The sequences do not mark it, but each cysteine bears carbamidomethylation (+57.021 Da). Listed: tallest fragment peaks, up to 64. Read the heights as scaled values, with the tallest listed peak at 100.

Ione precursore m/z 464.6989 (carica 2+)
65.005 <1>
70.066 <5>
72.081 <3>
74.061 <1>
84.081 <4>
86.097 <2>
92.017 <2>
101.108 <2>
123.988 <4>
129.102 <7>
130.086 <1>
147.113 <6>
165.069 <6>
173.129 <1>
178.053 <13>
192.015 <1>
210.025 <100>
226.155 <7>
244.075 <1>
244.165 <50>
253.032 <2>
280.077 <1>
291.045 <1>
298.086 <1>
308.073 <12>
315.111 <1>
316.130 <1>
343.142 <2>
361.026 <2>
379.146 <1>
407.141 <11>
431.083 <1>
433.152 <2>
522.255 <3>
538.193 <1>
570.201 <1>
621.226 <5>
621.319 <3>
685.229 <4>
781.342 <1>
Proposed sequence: M[Oxidation]CVYDPK
Est. probability: 99%
Modified residues: oxidation on M1 | Molecular formula: C39H61N9O13S2 | Theoretical neutral mass: 927.3830 Da | Mass error: +0.2 ppm | Explained intensity: 46% | Protein match: Kelch-like protein 40 (Klhl40, Q9D783) | Observed mass: 927.383 Da | Residues whose order the peaks leave open: M1-C2
Peak labels:
y1 147.113
y2 244.165
y4 522.255
y5 621.319
b2 308.073
b3 407.141
b4 570.201
b5 685.229
y1-H2O 129.102
y1-NH3 130.086
y2-H2O 226.155
b2-CH4SO 244.075
b3-CH4SO 343.142
a2 280.077
a3 379.146
internal-CVYD 538.193
immonium P 70.066
immonium V 72.081
immonium K-NH3 84.081
immonium K 101.108

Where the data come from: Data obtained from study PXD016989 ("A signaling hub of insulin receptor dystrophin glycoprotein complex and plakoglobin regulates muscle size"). Species sampled: Mus musculus. Sample details: extract: anion exchange (Resource Q) protein complex fraction, SDS-PAGE lane in-gel digest. Digest: trypsin. Fragment spectra were generated by HCD and measured on Q Exactive.